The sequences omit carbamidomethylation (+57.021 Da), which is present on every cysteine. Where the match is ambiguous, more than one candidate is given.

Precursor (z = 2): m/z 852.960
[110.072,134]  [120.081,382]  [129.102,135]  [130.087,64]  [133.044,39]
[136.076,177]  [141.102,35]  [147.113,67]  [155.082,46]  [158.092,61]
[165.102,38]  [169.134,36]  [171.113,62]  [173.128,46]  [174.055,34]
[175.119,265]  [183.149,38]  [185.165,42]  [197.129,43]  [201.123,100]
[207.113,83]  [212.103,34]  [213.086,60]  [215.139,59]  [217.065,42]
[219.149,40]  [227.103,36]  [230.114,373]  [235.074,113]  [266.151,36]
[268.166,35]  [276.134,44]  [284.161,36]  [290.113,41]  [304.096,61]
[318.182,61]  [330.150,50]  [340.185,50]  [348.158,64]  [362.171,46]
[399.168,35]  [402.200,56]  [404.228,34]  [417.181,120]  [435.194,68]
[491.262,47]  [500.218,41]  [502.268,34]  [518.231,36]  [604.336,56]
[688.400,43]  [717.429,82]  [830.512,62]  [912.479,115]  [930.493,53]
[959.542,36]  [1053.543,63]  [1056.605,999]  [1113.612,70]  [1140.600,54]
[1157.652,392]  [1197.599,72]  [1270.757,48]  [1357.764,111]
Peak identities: 175.119 = y(1)+; 404.228 = y(4)+; 491.262 = y(5)+; 604.336 = y(6)+; 717.429 = y(7)+; 830.512 = y(8)+; 959.542 = y(9)+; 1056.605 = y(10)+; 1157.652 = y(11)+; 1270.757 = y(12)+; 1357.764 = y(13)+; 201.123 = b(2)+; 348.158 = b(3)+; 435.194 = b(4)+; 158.092 = y(1)-NH3+; 284.161 = b(3)-CH4SO+; 330.150 = b(3)-H2O+; 417.181 = b(4)-H2O+; 173.128 = a(2)+; 197.129 = internal LT-H2O; 212.103 = internal SAA-H2O; 215.139 = internal LT; 217.065 = internal SM[Oxidation]-H2O; 227.103 = internal PE; 230.114 = internal SAA; 235.074 = internal SM[Oxidation]; 340.185 = internal PEI
Match: LSM[Oxidation]SLTPEILLSSAAR - 99%
Modifications: oxidation on M3 | Formula: C73H129N19O25S | Calculated monoisotopic mass: 1703.9128 Da | Intensity explained: 58% | Source protein: Mitochondrial coenzyme A diphosphatase NUDT8 (LOC118271735, A0A9R0D7R2)

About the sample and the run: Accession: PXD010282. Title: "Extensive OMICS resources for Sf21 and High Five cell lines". Species listed for the study: Spodoptera frugiperda and Trichoplusia ni. Sample conditions: strain: Sf21; material: cells; extract: tryptic peptides, high pH reversed-phase prefractionated; method: MaxQuant Andromeda peak list, HCD FTMS. Cleavage enzyme: trypsin. These are deconvoluted peaks, so an ion of higher charge, the precursor included, can appear at its 1+ m/z.